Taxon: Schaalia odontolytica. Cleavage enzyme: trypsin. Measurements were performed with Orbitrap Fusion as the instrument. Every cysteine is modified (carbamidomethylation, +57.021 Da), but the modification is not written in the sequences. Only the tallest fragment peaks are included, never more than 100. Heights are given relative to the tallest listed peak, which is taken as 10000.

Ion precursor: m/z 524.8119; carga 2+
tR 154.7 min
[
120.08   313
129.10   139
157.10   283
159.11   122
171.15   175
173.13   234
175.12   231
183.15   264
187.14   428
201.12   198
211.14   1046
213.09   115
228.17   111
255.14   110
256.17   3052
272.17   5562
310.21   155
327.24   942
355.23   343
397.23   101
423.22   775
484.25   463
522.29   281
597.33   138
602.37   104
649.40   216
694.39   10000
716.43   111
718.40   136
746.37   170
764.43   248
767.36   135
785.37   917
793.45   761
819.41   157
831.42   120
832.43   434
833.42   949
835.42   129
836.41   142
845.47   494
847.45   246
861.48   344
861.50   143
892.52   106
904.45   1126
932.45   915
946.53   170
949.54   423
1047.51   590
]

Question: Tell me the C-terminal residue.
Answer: Arginine, written R.

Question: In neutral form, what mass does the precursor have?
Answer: Neutral mass: 1047.609 Da; formula: (m/z − 1.00728) × 2.

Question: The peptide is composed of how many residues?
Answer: It has 10 residues.

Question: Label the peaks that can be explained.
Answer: y1 at 175.12 | y2 at 272.17 | y4 at 484.25 | y5 at 597.33 | y6 at 694.39 | y7 at 793.45 | y7^2 at 397.23 | y8 at 892.52 | y9 at 949.54 | b2 at 157.10 | b3 at 256.17 | b4 at 355.23 | y2-17 at 255.14 | a2 at 129.10 | a3 at 228.17 | a4 at 327.24 | internal-PL-28 at 183.15 | internal-PL at 211.14 | internal-PD at 213.09 | internal-VPL at 310.21 | internal-PLPD at 423.22

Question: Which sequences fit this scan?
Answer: VGVVPLPDPR
Confidence in the match: 99%
Lower-ranked matches: none in contention

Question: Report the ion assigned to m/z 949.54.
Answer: The peak at m/z 949.54 is the ion y9, which here means the last 9 residues (GVVPLPDPR), charge 1+.

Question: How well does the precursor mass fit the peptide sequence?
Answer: The computed m/z is 524.8111; the error is therefore +1.5 ppm.